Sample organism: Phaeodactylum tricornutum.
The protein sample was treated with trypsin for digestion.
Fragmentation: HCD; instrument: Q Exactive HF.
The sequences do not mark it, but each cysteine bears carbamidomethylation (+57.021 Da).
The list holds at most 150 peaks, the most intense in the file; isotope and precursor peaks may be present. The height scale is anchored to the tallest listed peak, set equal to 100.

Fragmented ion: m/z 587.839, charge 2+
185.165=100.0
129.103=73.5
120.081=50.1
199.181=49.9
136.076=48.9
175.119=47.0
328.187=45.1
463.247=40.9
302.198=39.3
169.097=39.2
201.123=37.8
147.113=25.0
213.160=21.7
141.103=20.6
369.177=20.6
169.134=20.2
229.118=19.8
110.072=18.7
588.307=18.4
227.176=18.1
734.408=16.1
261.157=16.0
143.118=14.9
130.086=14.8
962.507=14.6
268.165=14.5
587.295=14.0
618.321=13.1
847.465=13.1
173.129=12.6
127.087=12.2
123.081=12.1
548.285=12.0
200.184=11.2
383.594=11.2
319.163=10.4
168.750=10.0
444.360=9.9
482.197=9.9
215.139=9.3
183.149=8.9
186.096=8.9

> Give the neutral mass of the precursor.
1173.663 Da, found by subtracting 1.00728 from the m/z and multiplying the difference by 2.

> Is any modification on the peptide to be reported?
Modifications to report: none.

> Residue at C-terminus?
Lysine, i.e. K.

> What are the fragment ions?
- y1-H2O, 129.103
- y1-NH3, 130.086
- y1, 147.113
- a2, 185.165
- b2, 213.160
- y2, 261.157
- b3, 328.187
- y4, 463.247
- y7, 734.408
- y9, 962.507

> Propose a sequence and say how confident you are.
VLDLASITTNK, 99%

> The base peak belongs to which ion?
The peak at m/z 185.165 is a2: the first 2 residues (VL), charge 1+, minus CO.